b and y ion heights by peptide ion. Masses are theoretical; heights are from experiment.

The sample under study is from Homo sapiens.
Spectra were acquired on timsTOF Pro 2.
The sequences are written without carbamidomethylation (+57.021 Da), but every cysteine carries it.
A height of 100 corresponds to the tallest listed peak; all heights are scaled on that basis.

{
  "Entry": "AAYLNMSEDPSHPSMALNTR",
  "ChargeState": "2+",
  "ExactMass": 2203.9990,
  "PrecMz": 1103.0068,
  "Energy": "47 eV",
  "peakList": [[306.145, 100, "b(3)"], [390.210, 90, "y(3)"], [574.331, 52, "y(5)"], [664.312, 27, "b(6)"], [889.456, 41, "y(8)"], [995.414, 48, "b(9)"], [1113.547, 6, "y(10)"], [1210.600, 17, "y(11)"], [1316.558, 59, "b(12)"], [1325.627, 13, "y(12)"]]
}

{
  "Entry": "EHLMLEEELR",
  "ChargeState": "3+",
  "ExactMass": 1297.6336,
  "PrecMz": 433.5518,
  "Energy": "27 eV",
  "peakList": [[267.109, 22, "b(2)"], [288.203, 29, "y(2)"], [380.193, 41, "b(3)"], [417.246, 45, "y(3)"], [511.233, 25, "b(4)"], [546.288, 100, "y(4)"], [624.317, 18, "b(5)"], [675.331, 71, "y(5)"], [753.360, 16, "b(6)"], [788.415, 29, "y(6)"], [882.403, 21, "b(7)"]]
}

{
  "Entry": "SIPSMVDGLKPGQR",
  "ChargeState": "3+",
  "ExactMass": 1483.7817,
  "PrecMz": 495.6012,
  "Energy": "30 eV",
  "peakList": [[378.230, 54, "y(7)++"], [457.252, 29, "y(4)"], [585.347, 15, "y(5)"], [594.314, 100, "y(11)++"], [642.840, 28, "y(12)++"], [755.452, 37, "y(7)"], [870.479, 45, "y(8)"], [969.548, 7, "y(9)"], [1100.588, 28, "y(10)"], [1187.620, 13, "y(11)"]]
}

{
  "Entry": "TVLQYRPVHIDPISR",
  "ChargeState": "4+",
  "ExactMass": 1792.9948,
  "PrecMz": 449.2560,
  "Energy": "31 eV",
  "peakList": [[262.151, 75, "y(2)"], [472.288, 51, "y(4)"], [587.315, 68, "y(5)"], [676.875, 46, "y(11)++"], [700.399, 54, "y(6)"], [740.905, 100, "y(12)++"], [797.447, 20, "y(13)++"], [837.458, 57, "y(7)"], [936.526, 32, "y(8)"]]
}

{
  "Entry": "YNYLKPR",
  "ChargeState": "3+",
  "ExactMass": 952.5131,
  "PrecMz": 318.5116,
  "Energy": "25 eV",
  "peakList": [[272.172, 30, "y(2)"], [278.114, 10, "b(2)"], [338.711, 20, "y(5)++"], [395.732, 20, "y(6)++"], [400.267, 48, "y(3)"], [441.177, 13, "b(3)"], [513.351, 100, "y(4)"], [676.414, 26, "y(5)"]]
}

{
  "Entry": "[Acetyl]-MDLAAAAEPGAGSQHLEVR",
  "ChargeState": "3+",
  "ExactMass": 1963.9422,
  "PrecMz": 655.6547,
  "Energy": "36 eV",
  "peakList": [[174.058, 5, "b(1)"], [402.169, 33, "b(3)"], [403.230, 64, "y(3)"], [473.206, 52, "b(4)"], [516.314, 33, "y(4)"], [527.275, 50, "y(10)++"], [544.244, 27, "b(5)"], [575.802, 100, "y(11)++"], [615.281, 55, "b(6)"], [640.323, 61, "y(12)++"], [653.373, 6, "y(5)"], [675.842, 80, "y(13)++"], [686.318, 29, "b(7)"], [746.879, 33, "y(15)++"], [781.432, 44, "y(6)"], [782.397, 18, "y(16)++"], [868.464, 64, "y(7)"], [896.453, 27, "y(18)++"], [925.485, 30, "y(8)"], [996.522, 40, "y(9)"], [1053.544, 48, "y(10)"], [1150.596, 33, "y(11)"]]
}